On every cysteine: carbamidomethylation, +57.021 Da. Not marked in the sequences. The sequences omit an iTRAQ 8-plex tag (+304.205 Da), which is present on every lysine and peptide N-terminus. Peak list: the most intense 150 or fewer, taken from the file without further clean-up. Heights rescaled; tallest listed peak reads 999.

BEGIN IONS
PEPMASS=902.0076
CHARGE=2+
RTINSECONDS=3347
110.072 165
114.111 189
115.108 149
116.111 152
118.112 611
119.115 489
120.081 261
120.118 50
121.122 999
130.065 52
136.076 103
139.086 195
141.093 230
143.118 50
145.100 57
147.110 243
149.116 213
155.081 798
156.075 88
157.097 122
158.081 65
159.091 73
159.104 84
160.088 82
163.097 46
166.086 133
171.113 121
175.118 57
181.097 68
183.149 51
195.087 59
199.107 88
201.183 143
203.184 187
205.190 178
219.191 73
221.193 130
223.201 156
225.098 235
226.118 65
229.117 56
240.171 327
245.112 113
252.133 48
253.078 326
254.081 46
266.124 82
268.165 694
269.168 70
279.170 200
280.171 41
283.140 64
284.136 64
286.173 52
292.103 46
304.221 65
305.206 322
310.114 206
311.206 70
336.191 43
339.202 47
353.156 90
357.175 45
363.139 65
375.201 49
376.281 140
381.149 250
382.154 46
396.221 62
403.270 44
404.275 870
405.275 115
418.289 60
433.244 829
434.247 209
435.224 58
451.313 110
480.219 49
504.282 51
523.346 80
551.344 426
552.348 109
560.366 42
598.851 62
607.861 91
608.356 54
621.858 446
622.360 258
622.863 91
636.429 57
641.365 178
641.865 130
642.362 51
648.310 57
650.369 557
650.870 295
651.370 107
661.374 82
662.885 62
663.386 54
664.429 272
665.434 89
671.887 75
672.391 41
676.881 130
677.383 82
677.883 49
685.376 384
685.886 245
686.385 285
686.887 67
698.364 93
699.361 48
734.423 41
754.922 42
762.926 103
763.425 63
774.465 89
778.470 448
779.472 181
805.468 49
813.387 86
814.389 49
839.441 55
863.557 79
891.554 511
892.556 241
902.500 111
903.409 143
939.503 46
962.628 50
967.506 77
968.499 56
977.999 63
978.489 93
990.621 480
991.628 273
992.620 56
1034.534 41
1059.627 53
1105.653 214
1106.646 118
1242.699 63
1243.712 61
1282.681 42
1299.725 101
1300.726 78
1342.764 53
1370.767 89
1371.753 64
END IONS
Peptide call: VFINLVDHGAPGIF
ID confidence: confident
Other candidates: none
Mass error: -1.5 ppm
Bond coverage: 13 of 13
Source protein: legumain (C7M84_021505, A0A423S9E0)
Residues: 141-154
Taxon: Penaeus vannamei
Observed mass: 1802.001 Da
Cleavage: one end was not made by the enzyme
Identified fragments:
121.122 reporter ion
404.275 b1
433.244 y4
155.081 int. PG
268.165 int. PGI
118.112 reporter ion
650.369 b9²⁺
891.554 b5
119.115 reporter ion
990.621 b6
778.470 b4
621.858 b8²⁺
551.344 b2
650.870 b9²⁺+i
686.385 b10²⁺+i
991.628 b6+i
664.429 b3
622.360 b8²⁺+i
381.149 int. DHGA
685.886 b10²⁺
892.556 b5+i
1105.653 b7
434.247 y4+i
310.114 int. DHG
279.170 y2
114.111 reporter ion
779.472 b4+i
641.365 b9-H2O²⁺
110.072 imm(H)
116.111 reporter ion
115.108 reporter ion
376.281 a1
166.086 y1
641.865 b9-H2O²⁺+i
676.881 b10-H2O²⁺
171.113 int. GI
405.275 b1+i
552.348 b2+i
651.370 b9²⁺+2i
762.926 b12²⁺
1299.725 b9
698.364 y7
622.863 b8²⁺+2i
1370.767 b10
665.434 b3+i
813.387 y8
677.383 b10-H2O²⁺+i
266.124 int. HGA
523.346 a2
863.557 a5
1300.726 b9+i
269.168 int. PGI+i
686.887 b10²⁺+2i
226.118 int. GAP
283.140 int. GAPG
1242.699 b8
763.425 b12²⁺+i
1243.712 b8+i
195.087 int. HG
636.429 a3
1342.764 a10
504.282 y5
642.362 b9-H2O²⁺+2i
962.628 a6
120.118 reporter ion
143.118 int. GI-CO
814.389 y8+i
375.201 int. FIN
677.883 b10-H2O²⁺+2i
339.202 int. APGI
382.154 int. DHGA+i
336.191 y3
1282.681 b9-NH3
280.171 y2+i
734.423 b11²⁺

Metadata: Source organism: Penaeus vannamei. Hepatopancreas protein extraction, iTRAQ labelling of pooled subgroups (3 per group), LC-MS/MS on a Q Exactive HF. Sample conditions: material: hepatopancreas; treatment: white spot syndrome virus infection; time: 12 h post infection. Protein cleavage by trypsin. Instrument | Q Exactive HF.